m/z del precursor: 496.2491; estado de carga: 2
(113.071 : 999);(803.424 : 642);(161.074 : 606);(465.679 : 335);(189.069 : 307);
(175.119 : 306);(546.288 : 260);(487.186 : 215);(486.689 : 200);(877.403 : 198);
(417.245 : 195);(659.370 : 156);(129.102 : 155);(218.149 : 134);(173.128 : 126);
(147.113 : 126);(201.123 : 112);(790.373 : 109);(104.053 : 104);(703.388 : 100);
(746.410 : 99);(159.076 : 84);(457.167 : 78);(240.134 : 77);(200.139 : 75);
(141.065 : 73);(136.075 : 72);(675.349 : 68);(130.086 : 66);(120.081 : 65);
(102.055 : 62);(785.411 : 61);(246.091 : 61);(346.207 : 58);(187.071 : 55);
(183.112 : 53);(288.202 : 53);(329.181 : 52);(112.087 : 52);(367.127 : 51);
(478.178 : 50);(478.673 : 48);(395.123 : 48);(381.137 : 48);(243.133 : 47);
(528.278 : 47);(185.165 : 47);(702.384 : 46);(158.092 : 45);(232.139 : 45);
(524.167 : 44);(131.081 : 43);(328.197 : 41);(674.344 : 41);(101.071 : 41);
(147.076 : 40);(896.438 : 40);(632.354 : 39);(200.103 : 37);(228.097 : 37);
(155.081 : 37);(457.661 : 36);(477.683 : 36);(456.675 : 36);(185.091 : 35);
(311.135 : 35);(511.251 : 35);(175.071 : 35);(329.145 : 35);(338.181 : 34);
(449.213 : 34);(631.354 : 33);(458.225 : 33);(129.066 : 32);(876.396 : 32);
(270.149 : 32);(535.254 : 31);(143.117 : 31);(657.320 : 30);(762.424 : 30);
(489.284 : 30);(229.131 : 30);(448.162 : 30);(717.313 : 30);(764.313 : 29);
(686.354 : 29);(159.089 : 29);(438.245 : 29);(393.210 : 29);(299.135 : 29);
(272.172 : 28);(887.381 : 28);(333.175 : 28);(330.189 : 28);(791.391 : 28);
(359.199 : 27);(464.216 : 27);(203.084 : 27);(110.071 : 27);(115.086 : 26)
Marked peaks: 147.113 is y1 +K; 218.149 is y2 +A; 346.207 is y3 +Q; 417.245 is y4 +A; 546.288 is y5 +E; 659.370 is y6 +L; 330.189 is y6(2+); 746.410 is y7 +S; 803.424 is y8 +G; 189.069 is b2 +GM; 246.091 is b3 +G; 129.102 is y1-H2O; 130.086 is y1-NH3; 200.139 is y2-H2O; 201.123 is y2-NH3; 328.197 is y3-H2O; 329.181 is y3-NH3; 528.278 is y5-H2O; 785.411 is y8-H2O; 393.210 is y8-H2O(2+); 161.074 is a2; 311.135 is internal EAQ-H2O; 329.145 is internal EAQ; 101.071 is imm Q; 102.055 is imm E; 104.053 is imm M
Proposed peptide: GMGSLEAQAK
Conf.: firm
Modified residues: none
Chemical formula: C40H70N12O15S
Calculated mass: 990.4804 Da
Intensity explained: 41%
Protein match: Inosine-5'-monophosphate dehydrogenase (AXG93_4201s1090, A0A176WAX8)
Residues: 408-417
Measured neutral mass: 990.484 Da
Residues whose order the peaks leave open: G1-M2

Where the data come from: Organism(s): Marchantia polymorpha. Recorded for this sample: run type: fraction series; material: thallus with rhizoids; pooled conditions: Tak-1, Tak-2, Mpfer-1, Mpmri-1; extract: strong cation exchange fractionation; fraction: SCX fraction 5. Peptides were produced with trypsin as the protease. Spectra were recorded on Q Exactive Plus using HCD fragmentation.